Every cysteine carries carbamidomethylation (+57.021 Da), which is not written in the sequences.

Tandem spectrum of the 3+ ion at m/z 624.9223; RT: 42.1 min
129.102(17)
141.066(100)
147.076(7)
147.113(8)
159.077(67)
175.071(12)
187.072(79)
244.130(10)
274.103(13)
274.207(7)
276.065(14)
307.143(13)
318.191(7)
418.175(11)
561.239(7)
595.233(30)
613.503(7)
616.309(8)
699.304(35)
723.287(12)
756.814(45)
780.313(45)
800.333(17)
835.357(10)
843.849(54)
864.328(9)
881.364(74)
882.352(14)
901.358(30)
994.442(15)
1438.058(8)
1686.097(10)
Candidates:
1. ADSSDCDKITGQCQCK	99%
Elemental formula: C70H117N23O31S3 | Theoretical neutral mass: 1871.7448 Da | Error: +0.1 ppm | Cleavages seen: 12 of 15 | Measured neutral mass: 1871.745 Da
Annotation: 129.102 (y1-H2O), 147.076 (internal-SS-CO), 147.113 (y1), 159.077 (a2), 175.071 (internal-SS), 187.072 (b2), 244.130 (internal-DK), 274.103 (b3), 276.065 (internal-DC), 307.143 (y2), 418.175 (y3-NH3), 595.233 (y4), 699.304 (y11++), 723.287 (y5), 756.814 (y12++), 780.313 (y6), 800.333 (y13++), 843.849 (y14++), 864.328 (y7-NH3), 881.364 (y7), 901.358 (y15++), 994.442 (y8)

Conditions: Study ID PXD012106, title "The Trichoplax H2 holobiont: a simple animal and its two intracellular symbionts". The specimen is from Trichoplax sp. H2. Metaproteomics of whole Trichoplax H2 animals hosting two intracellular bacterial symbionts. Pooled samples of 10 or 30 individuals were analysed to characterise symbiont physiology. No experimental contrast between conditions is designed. Sample details: material: whole animals. Proteins were digested with trypsin. Fragmentation was carried out by HCD, with Q Exactive as the instrument.